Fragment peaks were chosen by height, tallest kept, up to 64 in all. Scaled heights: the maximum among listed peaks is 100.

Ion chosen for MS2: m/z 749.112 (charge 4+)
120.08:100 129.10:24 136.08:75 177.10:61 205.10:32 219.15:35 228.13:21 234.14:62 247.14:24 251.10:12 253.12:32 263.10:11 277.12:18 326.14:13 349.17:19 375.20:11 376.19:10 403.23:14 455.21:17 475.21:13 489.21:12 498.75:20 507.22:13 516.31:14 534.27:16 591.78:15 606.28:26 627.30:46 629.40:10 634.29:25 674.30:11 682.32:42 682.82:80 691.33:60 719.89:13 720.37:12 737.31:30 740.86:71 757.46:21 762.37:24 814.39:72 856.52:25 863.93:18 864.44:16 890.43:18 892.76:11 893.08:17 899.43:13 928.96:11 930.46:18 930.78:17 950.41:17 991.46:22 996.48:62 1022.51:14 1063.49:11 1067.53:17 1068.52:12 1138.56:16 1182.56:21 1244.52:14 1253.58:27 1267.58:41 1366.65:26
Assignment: GFIDDDKVTFEVFVQADAPHGVAWDSK (confidence 99%)
Molecular formula: C137H197N33O43; Explained intensity: 72%; Backbone bonds with an ion: 18 of 26; Protein: Ubiquitin carboxyl-terminal hydrolase 7 (USP7, Q93009); Position in protein: 182-208; Protein's organism: Homo sapiens; Measured neutral mass: 2992.419 Da; Stretches of unproven order: G1-F2, D4-V8, G21-V22, A23-W24, S26-K27
Interpreted peaks: 120.08 -> Imm-F | 129.10 -> y1-18 | 177.10 -> a2 | 205.10 -> b2 | 219.15 -> int(VF-28) | 228.13 -> int(VQ) | 234.14 -> y2 | 247.14 -> int(VF) | 277.12 -> int(FE) | 349.17 -> y3 | 375.20 -> int(FVQ) | 376.19 -> int(FID) | 498.75 -> y9^2+ | 534.27 -> y10^2+ | 591.78 -> y11^2+ | 606.28 -> y5 | 627.30 -> y12^2+ | 634.29 -> b11^2+ | 682.32 -> y13-18^2+ | 682.82 -> y13-17^2+ | 691.33 -> y13^2+ | 740.86 -> y14^2+ | 762.37 -> y7 | 814.39 -> y15^2+ | 863.93 -> y16^2+ | 890.43 -> b8 | 892.76 -> y24^3+ | 899.43 -> y8 | 930.46 -> y25^3+ | 991.46 -> b9 | 996.48 -> y9 | 1067.53 -> y10 | 1138.56 -> b10 | 1182.56 -> y11 | 1253.58 -> y12 | 1267.58 -> b11 | 1366.65 -> b12

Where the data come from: The analysed material came from Homo sapiens. The proteins underwent trypsin digestion. Fragmentation by HCD.